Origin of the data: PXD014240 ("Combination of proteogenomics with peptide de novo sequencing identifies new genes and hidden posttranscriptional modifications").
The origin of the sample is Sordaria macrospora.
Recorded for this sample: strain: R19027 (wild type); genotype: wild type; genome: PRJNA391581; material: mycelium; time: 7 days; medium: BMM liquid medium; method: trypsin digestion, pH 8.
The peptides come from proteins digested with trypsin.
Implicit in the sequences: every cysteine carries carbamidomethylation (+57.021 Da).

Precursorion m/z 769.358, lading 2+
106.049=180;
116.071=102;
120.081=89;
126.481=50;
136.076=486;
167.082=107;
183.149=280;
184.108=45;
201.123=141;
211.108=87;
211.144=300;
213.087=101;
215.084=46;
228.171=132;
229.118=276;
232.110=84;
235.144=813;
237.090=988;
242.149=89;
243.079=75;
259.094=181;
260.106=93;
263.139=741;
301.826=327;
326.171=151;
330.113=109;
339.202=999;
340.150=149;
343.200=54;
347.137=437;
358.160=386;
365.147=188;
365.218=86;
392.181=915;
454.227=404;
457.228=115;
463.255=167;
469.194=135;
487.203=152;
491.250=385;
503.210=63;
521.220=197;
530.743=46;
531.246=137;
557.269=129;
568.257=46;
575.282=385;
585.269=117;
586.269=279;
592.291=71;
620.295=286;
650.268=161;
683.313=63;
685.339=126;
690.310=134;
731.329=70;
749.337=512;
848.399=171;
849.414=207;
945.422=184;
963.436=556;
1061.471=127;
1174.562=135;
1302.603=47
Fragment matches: y1 = 106.049 | y2 = 237.090 | y3 = 365.147 | y5 = 575.282 | y6 = 690.310 | b2 = 263.139 | b3 = 392.181 | b4 = 491.250 | b5 = 620.295 | b6 = 749.337 | b7 = 848.399 | b8 = 963.436 | y3-18 = 347.137 | y5-18 = 557.269 | b6-18 = 731.329 | b8-18 = 945.422 | a2 = 235.144 | a4 = 463.255 | PL-28 internal = 183.149 | VE-28 internal = 201.123 | VE-18 internal = 211.108 | PL internal = 211.144 | DP internal = 213.087 | VE internal = 229.118 | QM-28 internal = 232.110 | LQ internal = 242.149 | EE internal = 259.094 | QM internal = 260.106 | DPL internal = 326.171 | PLQ internal = 339.202 | EVE-18 internal = 340.150 | EVE internal = 358.160 | DPLQ internal = 454.227 | VEVE internal = 457.228 | EVEE internal = 487.203 | immonium Y = 136.076
Plausible peptides:
* YVEVEEVDPLQMS (confidence 0.99)
Calculated mass: 1536.7018 Da; Matched intensity: 79%; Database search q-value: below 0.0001; Protein's organism: Sordaria macrospora; Stretches of unproven order: Y1-V2, P9-L10